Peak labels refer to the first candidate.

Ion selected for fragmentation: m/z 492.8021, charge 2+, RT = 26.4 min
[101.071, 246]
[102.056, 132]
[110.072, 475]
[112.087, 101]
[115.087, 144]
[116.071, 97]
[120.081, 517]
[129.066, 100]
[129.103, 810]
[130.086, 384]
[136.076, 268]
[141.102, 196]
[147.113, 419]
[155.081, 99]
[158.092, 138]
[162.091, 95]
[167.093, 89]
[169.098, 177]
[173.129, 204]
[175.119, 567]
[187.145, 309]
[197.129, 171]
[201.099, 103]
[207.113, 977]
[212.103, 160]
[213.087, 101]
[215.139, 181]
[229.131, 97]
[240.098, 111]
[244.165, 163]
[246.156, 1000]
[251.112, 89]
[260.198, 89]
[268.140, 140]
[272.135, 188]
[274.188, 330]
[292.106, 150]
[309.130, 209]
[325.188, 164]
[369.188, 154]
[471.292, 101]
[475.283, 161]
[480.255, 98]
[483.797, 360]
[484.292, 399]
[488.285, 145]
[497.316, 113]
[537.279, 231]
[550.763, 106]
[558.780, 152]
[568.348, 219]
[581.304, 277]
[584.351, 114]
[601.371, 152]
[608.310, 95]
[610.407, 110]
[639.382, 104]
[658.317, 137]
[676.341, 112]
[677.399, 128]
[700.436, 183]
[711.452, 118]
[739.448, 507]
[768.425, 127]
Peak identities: 246.156: y2, 175.119: y1, 739.448: b6, 484.292: p-17^2, 483.797: p-18^2, 101.071: a1, 700.436: y6, 601.371: y5, 488.285: y4, 268.140: b2-17, 158.092: y1-17, 102.056: immonium E, 711.452: a6, 497.316: b4, 610.407: b5, 112.087: immonium R-17, 229.131: y2-17
First choice: QRVLLEAR
Chance of being right: 0.99
Mods: none
Bonds covered: 6 of 7
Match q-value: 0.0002
Neutral mass: 983.590 Da

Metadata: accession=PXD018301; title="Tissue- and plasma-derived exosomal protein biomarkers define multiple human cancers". Organisms in this study: Homo sapiens and Mus musculus. Experimental condition: strain: AsPC-1 (pancreatic cancer cell line); material: exosomes from cell culture supernatant; extract: sequential ultracentrifugation, tryptic digest. Proteins were proteolysed with trypsin. These are HCD spectra.